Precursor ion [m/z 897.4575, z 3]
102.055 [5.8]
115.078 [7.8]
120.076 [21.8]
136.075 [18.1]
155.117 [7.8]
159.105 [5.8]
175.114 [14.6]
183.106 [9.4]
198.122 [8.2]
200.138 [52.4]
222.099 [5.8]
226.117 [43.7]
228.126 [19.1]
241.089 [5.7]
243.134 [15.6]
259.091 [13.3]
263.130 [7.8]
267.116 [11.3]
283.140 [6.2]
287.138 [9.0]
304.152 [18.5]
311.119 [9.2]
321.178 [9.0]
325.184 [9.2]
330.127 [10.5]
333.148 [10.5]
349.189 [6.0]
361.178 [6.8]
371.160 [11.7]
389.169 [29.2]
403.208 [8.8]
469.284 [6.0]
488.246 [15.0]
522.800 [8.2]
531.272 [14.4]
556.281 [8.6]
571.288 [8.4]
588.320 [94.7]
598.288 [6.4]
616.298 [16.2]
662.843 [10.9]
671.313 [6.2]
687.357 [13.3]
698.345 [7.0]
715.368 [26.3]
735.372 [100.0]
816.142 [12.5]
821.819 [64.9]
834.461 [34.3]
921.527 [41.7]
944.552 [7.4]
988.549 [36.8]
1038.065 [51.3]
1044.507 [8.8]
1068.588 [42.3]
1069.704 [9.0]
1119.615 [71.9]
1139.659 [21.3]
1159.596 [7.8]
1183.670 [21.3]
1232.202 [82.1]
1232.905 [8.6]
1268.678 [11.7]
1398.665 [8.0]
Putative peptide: NLPQYVSNELLEEAFSVFGQVER and a sodium ion in place of a proton (+21.982 Da), position not fixed by the fragments
Match probability: 0.90
Source protein: Non-POU domain-containing octamer-binding protein (NONO, Q15233)
Interpreted peaks: 102.055: Imm-E | 120.076: Imm-F | 136.075: Imm-Y | 175.114: y1 | 200.138: a2 | 228.126: b2 | 287.138: y2-NH3 | 304.152: y2 | 325.184: b3 | 333.148: internal-FGQ | 488.246: internal-PQYV | 531.272: y4 | 571.288: y5-NH3 | 588.320: y5 | 598.288: b5-H2O | 616.298: b5 | 698.345: b6-NH3 | 715.368: b6 | 735.372: y6 | 834.461: y7 | 1068.588: y9

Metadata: The origin of the sample is Homo sapiens. Sample details: strain: HEK293T; material: cell lysate; method: QSTAR LC-MS/MS. Digestion was done with trypsin.